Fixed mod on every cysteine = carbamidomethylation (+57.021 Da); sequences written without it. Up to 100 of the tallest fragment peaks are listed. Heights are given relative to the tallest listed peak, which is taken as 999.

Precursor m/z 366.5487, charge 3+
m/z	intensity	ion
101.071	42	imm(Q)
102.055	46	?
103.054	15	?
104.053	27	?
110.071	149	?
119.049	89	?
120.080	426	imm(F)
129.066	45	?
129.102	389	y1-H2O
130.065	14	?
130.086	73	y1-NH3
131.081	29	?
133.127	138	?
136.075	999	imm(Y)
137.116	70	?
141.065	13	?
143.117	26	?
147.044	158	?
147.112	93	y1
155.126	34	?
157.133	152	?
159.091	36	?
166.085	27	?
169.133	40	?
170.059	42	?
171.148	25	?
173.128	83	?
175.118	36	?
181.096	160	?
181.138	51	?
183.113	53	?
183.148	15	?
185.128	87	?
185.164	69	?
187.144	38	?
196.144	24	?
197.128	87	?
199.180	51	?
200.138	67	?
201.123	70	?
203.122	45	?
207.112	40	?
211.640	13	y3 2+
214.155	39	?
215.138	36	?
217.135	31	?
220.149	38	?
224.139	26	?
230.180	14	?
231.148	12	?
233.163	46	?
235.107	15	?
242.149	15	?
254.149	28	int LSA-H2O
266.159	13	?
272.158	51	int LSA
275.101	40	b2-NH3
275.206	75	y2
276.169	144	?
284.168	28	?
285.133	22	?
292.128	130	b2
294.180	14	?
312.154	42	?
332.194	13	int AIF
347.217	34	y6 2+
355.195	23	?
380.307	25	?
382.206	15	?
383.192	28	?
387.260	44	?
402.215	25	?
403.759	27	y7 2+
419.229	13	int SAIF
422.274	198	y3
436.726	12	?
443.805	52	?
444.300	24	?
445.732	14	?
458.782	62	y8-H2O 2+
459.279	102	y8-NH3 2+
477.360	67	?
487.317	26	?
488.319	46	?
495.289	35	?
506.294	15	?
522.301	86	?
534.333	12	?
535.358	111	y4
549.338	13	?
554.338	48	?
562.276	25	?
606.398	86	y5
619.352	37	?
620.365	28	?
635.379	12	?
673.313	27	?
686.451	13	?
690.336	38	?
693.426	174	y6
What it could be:
1. YQLSAIFKK: 0.99
Modified residues: none | Elemental formula: C53H84N12O13 | Precursor mass error: -3.5 ppm

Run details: The specimen is from Homo sapiens. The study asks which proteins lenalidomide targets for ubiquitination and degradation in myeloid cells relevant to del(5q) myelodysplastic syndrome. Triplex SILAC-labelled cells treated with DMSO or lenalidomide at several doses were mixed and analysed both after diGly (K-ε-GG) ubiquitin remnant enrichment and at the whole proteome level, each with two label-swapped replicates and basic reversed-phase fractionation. Conditions of this sample: extract: whole proteome; method: triplex SILAC (light/medium/heavy), basic reversed-phase fractionation, Q Exactive; silac mix: light lenalidomide 1 uM, medium lenalidomide 10 uM, heavy DMSO; fraction: 20. Cleaved with trypsin. Peptides were fragmented with HCD.